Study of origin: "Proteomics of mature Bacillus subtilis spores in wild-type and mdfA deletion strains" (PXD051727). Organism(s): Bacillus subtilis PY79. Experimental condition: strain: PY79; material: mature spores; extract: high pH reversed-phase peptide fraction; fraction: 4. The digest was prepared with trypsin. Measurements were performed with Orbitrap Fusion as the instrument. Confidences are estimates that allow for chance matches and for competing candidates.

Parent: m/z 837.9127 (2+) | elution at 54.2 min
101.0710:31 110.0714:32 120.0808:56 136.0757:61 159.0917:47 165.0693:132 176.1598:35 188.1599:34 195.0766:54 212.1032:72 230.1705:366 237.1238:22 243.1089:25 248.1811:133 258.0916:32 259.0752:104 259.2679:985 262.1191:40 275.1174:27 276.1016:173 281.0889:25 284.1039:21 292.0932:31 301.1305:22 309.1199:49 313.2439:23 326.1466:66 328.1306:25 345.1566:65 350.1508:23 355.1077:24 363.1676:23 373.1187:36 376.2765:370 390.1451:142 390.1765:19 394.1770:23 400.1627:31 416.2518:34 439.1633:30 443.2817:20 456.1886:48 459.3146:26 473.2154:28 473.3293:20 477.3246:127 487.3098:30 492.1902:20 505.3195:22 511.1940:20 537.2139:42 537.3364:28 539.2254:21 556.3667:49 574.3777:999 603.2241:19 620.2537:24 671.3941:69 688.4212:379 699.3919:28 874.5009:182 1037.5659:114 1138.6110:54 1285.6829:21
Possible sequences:
  M(+15.99)QNFTYWNPTK(+229.16) - 99%
Modified residues: oxidation on M1 and a TMT 6/10/11-plex tag on K11 | Calculated monoisotopic mass: 1673.8075 Da | Precursor error: +2.0 ppm | Explained intensity: 66% | Bond coverage: 9 of 10 | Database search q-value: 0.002 | Source protein: Probable NADH-dependent butanol dehydrogenase 1 (yugJ, O05239) | Position in protein: 1-11 | Species: Bacillus subtilis | Precursor neutral mass: 1673.811 Da | Residues the ladder does not order: M1-Q2
Fragment ions: 101.0710 [Q immonium], 120.0808 [F immonium], 136.0757 [Y immonium], 159.0917 [W immonium], 212.1032 [b2-CH4SO], 230.1705 [tag ion], 243.1089 [int(QN)], 258.0916 [b2-H2O], 259.0752 [b2-NH3], 262.1191 [int(NF)], 276.1016 [b2], 301.1305 [int(WN)], 326.1466 [b3-CH4SO], 345.1566 [int(NFT-H2O)], 350.1508 [int(YW)], 363.1676 [int(NFT)], 373.1187 [b3-NH3], 376.2765 [y1], 390.1451 [b3], 390.1765 [int(QNF)], 459.3146 [y2-H2O], 473.2154 [b4-CH4SO], 477.3246 [y2], 537.2139 [b4], 556.3667 [y3-H2O], 574.3777 [y3], 620.2537 [b5-H2O], 671.3941 [y4-NH3], 688.4212 [y4], 874.5009 [y5], 1037.5659 [y6], 1138.6110 [y7], 1285.6829 [y8]